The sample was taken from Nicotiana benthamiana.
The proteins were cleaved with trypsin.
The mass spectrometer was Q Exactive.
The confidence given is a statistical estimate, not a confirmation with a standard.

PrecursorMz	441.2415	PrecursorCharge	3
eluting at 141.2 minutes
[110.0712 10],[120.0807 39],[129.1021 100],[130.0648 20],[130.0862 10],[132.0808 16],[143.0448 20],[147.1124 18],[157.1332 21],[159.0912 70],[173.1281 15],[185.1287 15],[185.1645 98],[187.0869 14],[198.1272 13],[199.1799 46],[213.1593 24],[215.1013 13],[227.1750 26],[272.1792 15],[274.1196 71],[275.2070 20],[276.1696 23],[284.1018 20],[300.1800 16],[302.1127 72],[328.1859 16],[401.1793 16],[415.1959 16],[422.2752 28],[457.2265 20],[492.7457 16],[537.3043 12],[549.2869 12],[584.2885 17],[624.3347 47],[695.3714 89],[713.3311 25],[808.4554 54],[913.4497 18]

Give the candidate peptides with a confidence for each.
IVDWLASDFKK [99%]

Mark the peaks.
120.0807 [immonium F], 129.1021 [y_1-H2O], 130.0862 [y_1-NH3], 147.1124 [y_1], 157.1332 [LA-CO internal], 159.0912 [immonium W], 185.1287 [LA internal], 185.1645 [a_2], 213.1593 [b_2], 215.1013 [VD internal], 274.1196 [DW-CO internal], 275.2070 [y_2], 276.1696 [FK internal], 302.1127 [DW internal], 328.1859 [b_3], 401.1793 [VDW internal], 415.1959 [DWL internal], 422.2752 [y_3], 537.3043 [y_4], 624.3347 [y_5], 695.3714 [y_6], 808.4554 [y_7]

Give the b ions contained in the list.
b2 and b3.